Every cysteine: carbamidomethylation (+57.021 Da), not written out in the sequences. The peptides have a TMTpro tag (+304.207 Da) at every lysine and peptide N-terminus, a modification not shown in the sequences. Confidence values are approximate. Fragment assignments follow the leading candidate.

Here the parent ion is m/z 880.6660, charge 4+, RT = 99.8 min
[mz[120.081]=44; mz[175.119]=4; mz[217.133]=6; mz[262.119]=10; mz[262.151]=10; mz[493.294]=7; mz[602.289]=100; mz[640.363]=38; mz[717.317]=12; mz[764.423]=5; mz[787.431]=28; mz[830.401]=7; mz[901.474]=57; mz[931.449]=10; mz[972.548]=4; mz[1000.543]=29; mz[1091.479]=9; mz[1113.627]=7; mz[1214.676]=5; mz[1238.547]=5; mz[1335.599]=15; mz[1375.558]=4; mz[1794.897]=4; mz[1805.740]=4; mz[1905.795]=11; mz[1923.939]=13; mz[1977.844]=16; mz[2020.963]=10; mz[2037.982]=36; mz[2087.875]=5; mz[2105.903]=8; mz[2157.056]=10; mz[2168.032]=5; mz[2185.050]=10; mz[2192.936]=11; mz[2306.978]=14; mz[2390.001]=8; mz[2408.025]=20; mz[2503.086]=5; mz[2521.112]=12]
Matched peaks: 175.119 y1 +R, 262.151 y2 +S, 602.289 y5 +PNE, 717.317 y6 +D, 830.401 y7 +I, 931.449 y8 +T, 1091.479 y9 +C, 1238.547 y10 +F, 1335.599 y11 +P, 1905.795 y16, 493.294 b2 +ST, 640.363 b3 +F, 787.431 b4 +F, 901.474 b5 +N, 1000.543 b6 +V, 1113.627 b7 +L, 1214.676 b8 +T, 1923.939 b15, 2037.982 b16 +N, 2185.050 b17 +F, 2087.875 y18-NH3, 2390.001 y21-NH3, 2503.086 y22-NH3, 2020.963 b16-NH3, 2168.032 b17-NH3, 972.548 a6, 2157.056 a17, 262.119 int. FN, 120.081 imm(F)
Ranking: {"STFFNVLTNSQASAENFPFCTIDPNESR, carrying a sodium ion in place of a proton (+21.982 Da) at an undetermined site": "90%"}
Measured neutral mass: 3518.635 Da

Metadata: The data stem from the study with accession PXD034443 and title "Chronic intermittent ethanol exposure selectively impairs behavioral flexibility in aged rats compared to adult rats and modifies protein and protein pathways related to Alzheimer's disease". The sample comes from Rattus norvegicus. Conditions of this sample: material: hippocampus; time: aged (70 weeks old at start); tmt mix: ethanol gavage and water gavage rats; fraction: 11. Protease for the digest: trypsin. Acquired on Q Exactive HF.